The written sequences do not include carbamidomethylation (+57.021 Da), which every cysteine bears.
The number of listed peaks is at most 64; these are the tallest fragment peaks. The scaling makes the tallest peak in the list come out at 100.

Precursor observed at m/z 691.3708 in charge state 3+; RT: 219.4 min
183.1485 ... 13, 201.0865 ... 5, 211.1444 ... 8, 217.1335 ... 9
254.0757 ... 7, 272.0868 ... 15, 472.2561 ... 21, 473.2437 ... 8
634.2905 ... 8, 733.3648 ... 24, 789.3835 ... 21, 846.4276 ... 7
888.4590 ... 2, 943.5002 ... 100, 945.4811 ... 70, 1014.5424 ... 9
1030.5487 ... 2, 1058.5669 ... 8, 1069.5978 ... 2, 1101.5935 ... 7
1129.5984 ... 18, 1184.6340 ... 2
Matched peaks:
183.1485: internal PI-CO
201.0865: internal EA
211.1444: internal PI
472.2561: y8²⁺
473.2437: b9²⁺
634.2905: y5
733.3648: y6
789.3835: b7
888.4590: b8
943.5002: y8
945.4811: b9
1014.5424: y9
1058.5669: b10
1129.5984: b11
1184.6340: y11
Top candidate: VRDEAFAVGLAPIVQAMER
Match confidence: 0.90
Mods: none
Chemical formula: C91H150N26O27S
Monoisotopic mass: 2071.0884 Da
Precursor mass error: +1.0 ppm
Share of listed intensity explained: 87%
Protein: DNA helicase-related protein (PP_3691, Q88GN0)
Taxon: Pseudomonas putida
Residues whose order the peaks leave open: V1-A7, P12-I13, Q15-R19

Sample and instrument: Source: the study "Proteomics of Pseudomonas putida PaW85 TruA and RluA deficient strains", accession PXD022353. The biological source of the sample is Pseudomonas putida KT2440. Experimental condition: strain: PaW85 (KT2440 isogenic); material: whole cells; genotype: rluA deletion; medium: M9 glucose + casamino acids; time: mid-log phase. The proteins were cleaved with trypsin. Mass spectrometer: LTQ Orbitrap XL.